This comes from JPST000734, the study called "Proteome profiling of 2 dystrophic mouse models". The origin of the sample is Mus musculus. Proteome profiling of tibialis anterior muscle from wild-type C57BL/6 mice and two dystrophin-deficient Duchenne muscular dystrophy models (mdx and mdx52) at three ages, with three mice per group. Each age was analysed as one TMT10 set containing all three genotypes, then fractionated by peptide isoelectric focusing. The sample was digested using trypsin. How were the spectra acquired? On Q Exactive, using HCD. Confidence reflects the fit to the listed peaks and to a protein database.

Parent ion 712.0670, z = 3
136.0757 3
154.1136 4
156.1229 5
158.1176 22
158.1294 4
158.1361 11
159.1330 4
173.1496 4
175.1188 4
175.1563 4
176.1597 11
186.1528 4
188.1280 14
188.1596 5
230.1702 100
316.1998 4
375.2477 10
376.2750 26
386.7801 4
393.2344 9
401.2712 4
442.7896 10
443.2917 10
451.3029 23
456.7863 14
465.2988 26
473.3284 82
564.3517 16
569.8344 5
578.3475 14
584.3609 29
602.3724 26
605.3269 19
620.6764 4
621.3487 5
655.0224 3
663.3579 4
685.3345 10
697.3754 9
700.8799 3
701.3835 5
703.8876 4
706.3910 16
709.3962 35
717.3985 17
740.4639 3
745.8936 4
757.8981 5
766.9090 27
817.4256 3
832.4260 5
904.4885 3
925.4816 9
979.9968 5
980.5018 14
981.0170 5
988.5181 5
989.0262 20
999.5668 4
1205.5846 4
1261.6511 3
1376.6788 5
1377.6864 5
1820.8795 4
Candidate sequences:
- (tmt)-GRK(tmt)EPEFDDEPK(tmt) - very high
Modified residues: a TMT 6/10/11-plex tag on the N-terminus, a TMT 6/10/11-plex tag on K3 and a TMT 6/10/11-plex tag on K12
Share of listed intensity explained: 58%
Bond coverage: 8 of 11
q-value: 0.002
Protein match: Thyroid hormone receptor-associated protein 3 (Thrap3, Q569Z6)
Residues: 437-448
Organism: Mus musculus
Observed mass: 2133.179 Da
Fragment ions:
136.0757 3 ?
154.1136 4 ?
156.1229 5 ?
158.1176 22 ?
158.1294 4 ?
158.1361 11 ?
159.1330 4 ?
173.1496 4 ?
175.1188 4 ?
175.1563 4 ?
176.1597 11 ?
186.1528 4 ?
188.1280 14 ?
188.1596 5 ?
230.1702 100 tag ion
316.1998 4 ?
375.2477 10 ?
376.2750 26 y1
386.7801 4 ?
393.2344 9 ?
401.2712 4 ?
442.7896 10 ?
443.2917 10 b2
451.3029 23 ?
456.7863 14 b4-NH3++
465.2988 26 b4++
473.3284 82 y2
564.3517 16 ?
569.8344 5 b6-NH3++
578.3475 14 b6++
584.3609 29 y3-H2O
602.3724 26 y3
605.3269 19 ?
620.6764 4 ?
621.3487 5 ?
655.0224 3 ?
663.3579 4 ?
685.3345 10 ?
697.3754 9 ?
700.8799 3 b8-NH3++
701.3835 5 b8-NH3++ isotope
703.8876 4 ?
706.3910 16 prec-NH3+++
709.3962 35 b8++
717.3985 17 y4
740.4639 3 int(RK(tmt)EP)
745.8936 4 ?
757.8981 5 b9-H2O++
766.9090 27 b9++
817.4256 3 ?
832.4260 5 y5
904.4885 3 ?
925.4816 9 ?
979.9968 5 ?
980.5018 14 ?
981.0170 5 ?
988.5181 5 ?
989.0262 20 ?
999.5668 4 ?
1205.5846 4 y8
1261.6511 3 ?
1376.6788 5 ?
1377.6864 5 ?
1820.8795 4 ?